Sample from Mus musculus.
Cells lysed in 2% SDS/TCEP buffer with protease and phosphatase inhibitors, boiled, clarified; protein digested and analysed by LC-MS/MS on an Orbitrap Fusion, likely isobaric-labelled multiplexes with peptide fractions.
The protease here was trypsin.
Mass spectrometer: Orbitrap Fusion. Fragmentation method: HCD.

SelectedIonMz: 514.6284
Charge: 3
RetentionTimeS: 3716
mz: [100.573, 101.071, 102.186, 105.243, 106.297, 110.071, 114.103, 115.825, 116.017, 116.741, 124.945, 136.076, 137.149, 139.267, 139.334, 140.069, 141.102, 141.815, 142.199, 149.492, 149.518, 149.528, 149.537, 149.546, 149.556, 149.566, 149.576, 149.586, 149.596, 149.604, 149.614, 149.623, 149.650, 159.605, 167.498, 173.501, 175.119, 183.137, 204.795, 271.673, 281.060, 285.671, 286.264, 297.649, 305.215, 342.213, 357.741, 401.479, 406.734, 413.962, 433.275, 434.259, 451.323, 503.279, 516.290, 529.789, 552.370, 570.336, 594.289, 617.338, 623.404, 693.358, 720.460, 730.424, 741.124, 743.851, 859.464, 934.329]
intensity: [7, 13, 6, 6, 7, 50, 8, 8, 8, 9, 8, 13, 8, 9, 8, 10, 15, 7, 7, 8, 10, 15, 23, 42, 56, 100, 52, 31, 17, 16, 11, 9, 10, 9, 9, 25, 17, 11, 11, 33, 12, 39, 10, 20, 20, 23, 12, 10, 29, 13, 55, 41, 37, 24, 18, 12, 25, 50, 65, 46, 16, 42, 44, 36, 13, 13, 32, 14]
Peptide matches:
- [TMTpro]-QHLEITGGQVR (prob. 0.99)
Mods: a TMTpro tag on the N-terminus; Theoretical neutral mass: 1540.8646 Da; Error: -0.8 ppm; Intensity explained: 29%; Protein: Glutamine--tRNA ligase (Qars1, Q8BML9); Neutral mass: 1540.863 Da; Residues the ladder does not order: G7-V10
Marked peaks: 101.071: imm Q | 110.071: imm H | 175.119: y1 | 285.671: b2 2+ | 305.215: intact tag | 342.213: b3 2+ | 406.734: b4 2+ | 433.275: b1 | 516.290: y5 | 570.336: b2 | 617.338: y6 | 730.424: y7 | 859.464: y8